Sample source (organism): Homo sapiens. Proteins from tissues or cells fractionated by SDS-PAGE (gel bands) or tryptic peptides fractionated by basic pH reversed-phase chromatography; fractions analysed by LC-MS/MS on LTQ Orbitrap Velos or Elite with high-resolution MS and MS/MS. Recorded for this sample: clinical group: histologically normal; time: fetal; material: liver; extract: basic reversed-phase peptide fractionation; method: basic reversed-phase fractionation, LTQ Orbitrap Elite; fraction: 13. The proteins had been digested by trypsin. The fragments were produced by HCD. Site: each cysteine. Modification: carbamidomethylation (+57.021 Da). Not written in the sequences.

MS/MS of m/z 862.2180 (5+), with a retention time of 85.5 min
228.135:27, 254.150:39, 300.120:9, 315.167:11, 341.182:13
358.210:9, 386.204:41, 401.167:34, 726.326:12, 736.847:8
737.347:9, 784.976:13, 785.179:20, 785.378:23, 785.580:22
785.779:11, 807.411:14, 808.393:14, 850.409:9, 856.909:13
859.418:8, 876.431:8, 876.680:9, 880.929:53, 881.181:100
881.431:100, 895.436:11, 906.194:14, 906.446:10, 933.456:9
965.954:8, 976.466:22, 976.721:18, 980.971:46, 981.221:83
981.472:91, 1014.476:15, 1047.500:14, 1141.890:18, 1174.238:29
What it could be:
- ASLNPSDTPPSVVNEDFLHDLKETNISYSQEADDRVFR isolated at M+1, 90%
PTMs: none
Molecular formula: C186H285N51O67
Calculated monoisotopic mass: 4305.0462 Da
Matched intensity: 30%
Species: Homo sapiens
Observed mass: 4306.054 Da (M+1 peak)
Residues whose order the peaks leave open: A1-N4, P5-T8, P10-V12, D16-L18, H19-T24, N25-I26, S27-A32, D33-R38
Peak annotations: y6 807.411; y12^2+ 736.847; y14^2+ 850.409; y20^3+ 808.393; y23^3+ 933.456; y24^3+ 976.466; y25^3+ 1014.476; y26^3+ 1047.500; y29^3+ 1141.890; y30^3+ 1174.238; b4 386.204; b3-H2O 254.150; a4 358.210; int. PSD 300.120; int. SLN 315.167; int. PSDT 401.167; y12^2+ 13C 737.347